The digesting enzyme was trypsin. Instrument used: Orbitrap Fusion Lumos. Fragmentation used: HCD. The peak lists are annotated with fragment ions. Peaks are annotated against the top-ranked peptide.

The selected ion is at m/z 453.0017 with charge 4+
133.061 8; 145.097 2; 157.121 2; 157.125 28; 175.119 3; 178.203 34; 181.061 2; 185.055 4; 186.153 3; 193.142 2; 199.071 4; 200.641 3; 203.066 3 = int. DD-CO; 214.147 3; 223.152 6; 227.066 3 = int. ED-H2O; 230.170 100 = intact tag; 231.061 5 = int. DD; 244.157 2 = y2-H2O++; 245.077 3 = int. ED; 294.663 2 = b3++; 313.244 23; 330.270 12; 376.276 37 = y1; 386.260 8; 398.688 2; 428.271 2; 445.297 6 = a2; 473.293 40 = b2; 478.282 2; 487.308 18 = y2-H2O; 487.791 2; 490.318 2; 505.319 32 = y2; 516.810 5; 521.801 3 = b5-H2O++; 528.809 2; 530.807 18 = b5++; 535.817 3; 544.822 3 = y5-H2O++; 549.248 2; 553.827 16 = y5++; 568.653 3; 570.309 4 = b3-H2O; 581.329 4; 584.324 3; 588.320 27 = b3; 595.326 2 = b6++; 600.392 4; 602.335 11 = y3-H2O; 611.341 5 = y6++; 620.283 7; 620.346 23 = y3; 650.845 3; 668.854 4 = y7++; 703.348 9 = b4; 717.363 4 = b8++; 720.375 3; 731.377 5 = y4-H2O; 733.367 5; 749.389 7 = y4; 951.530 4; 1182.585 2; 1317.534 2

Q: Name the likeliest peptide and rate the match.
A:
1. DK(tmt)DDK(tmt)EDEK(tmt) (prob. 0.98)

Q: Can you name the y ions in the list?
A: y1, y2, y3, y4, y5, y6 and y7.